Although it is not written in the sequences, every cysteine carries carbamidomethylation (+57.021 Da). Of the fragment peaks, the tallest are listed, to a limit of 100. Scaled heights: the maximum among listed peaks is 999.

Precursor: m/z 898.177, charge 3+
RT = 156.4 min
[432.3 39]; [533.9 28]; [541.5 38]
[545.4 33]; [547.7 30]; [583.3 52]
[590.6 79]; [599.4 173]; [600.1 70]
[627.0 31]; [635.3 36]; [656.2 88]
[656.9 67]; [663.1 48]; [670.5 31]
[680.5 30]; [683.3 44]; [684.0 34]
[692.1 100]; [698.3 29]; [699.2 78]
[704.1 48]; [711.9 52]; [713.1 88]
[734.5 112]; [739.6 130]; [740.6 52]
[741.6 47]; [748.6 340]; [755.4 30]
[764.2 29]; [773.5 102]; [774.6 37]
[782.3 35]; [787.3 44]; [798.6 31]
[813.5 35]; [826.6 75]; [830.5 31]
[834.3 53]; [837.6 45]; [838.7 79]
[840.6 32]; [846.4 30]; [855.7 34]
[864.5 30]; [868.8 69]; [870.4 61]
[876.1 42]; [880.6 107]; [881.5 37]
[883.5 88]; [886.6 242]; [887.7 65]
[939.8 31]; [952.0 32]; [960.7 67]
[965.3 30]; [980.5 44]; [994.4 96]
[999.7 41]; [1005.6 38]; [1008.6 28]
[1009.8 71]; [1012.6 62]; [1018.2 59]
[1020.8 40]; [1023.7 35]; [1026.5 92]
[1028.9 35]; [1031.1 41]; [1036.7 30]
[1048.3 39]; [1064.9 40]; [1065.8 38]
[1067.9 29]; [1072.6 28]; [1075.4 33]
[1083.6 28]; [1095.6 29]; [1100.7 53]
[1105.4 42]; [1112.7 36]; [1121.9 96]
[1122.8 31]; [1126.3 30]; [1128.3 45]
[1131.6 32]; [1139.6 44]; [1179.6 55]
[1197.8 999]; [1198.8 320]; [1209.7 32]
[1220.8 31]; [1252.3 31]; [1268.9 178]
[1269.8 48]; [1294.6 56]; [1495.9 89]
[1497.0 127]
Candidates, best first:
#1 EGITLREGGILGDLAPTLLDLLGVEK [confident]
Molecular formula: C120H206N30O39 | Precursor neutral mass: 2691.509 Da
Peak identities: 1197.8 = y11 | 748.6 = b15^2 | 1198.8 = y11+i | 886.6 = y8 | 1268.9 = y12 | 739.6 = b15-H2O^2 | 1497.0 = y14 | 773.5 = y7 | 1495.9 = b15 | 656.2 = b13^2 | 713.1 = b14^2 | 887.7 = y8+i | 1100.7 = y10 | 1269.8 = y12+i | 1139.6 = b11 | 999.7 = y9 | 432.3 = y4 | 774.6 = y7+i | 545.4 = y5 | 670.5 = b6 | 1008.6 = b10-H2O

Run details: The sample was sourced from Bacillus subtilis subsp. subtilis str. 168. The sample: strain: 168 trp+; material: cells; extract: Lys-C digest; method: LTQ Orbitrap Elite, CID. Dissociation method: CID. The fragment scans are low resolution (about ±0.5 m/z).